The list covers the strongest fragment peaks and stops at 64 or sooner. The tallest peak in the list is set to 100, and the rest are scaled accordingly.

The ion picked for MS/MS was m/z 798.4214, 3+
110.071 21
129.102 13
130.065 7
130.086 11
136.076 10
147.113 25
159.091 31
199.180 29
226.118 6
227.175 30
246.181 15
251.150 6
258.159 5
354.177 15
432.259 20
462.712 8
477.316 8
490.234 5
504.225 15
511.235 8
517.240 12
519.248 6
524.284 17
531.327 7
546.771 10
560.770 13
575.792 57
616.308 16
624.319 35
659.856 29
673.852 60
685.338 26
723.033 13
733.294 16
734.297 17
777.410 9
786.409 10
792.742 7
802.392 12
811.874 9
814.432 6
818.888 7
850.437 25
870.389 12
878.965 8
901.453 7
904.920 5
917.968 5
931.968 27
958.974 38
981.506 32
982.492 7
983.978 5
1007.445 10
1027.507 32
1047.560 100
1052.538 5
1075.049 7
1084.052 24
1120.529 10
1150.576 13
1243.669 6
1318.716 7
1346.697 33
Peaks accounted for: 147.113 y1+ +K | 246.181 y2+ +V | 432.259 y3+ +W | 531.327 y4+ +V | 1047.560 y8+ | 524.284 y8++ | 814.432 y14++ | 878.965 y15++ +E | 958.974 y16++ +C(cam) | 1027.507 y17++ +H | 685.338 y17+++ | 1084.052 y18++ +L | 723.033 y18+++ | 227.175 b2+ +LL | 477.316 b4+ +LH | 1150.576 b10+ | 575.792 b10++ | 624.319 b11++ +P | 1346.697 b12+ +V | 673.852 b12++ | 786.409 b14++ +PQ | 850.437 b15++ +Q | 931.968 b16++ +Y | 981.506 b17++ +V | 129.102 y1-H2O+ | 130.086 y1-NH3+ | 1075.049 y18-H2O++ | 777.410 b14-H2O++ | 199.180 a2+ | 792.742 prec-NH3+++ | 226.118 internal PQ | 251.150 internal LH | 354.177 internal PQQ | 517.240 internal PQQY | 616.308 internal PQQYV | 802.392 internal PQQYVW | 110.071 immonium H | 136.076 immonium Y | 159.091 immonium W
Assignment: LLLHC(cam)EGRGNPVPQQYVWVK
Chance of being right: 99%
Also possible: none close
Elemental formula: C109H169N31O28S; Calculated mass: 2392.2474 Da; Backbone bonds with an ion: 14 of 19; Source protein: Cell adhesion molecule 3 (Cadm3, Q99N28); Position in protein: 248-267; Measured neutral mass: 2392.242 Da; Residues whose order the peaks leave open: G7-N10, P13-Q14

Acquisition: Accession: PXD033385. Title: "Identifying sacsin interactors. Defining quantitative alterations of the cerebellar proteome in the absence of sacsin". The study covers Homo sapiens and Mus musculus. The peptides come from proteins digested with trypsin. Fragmentation mode: HCD.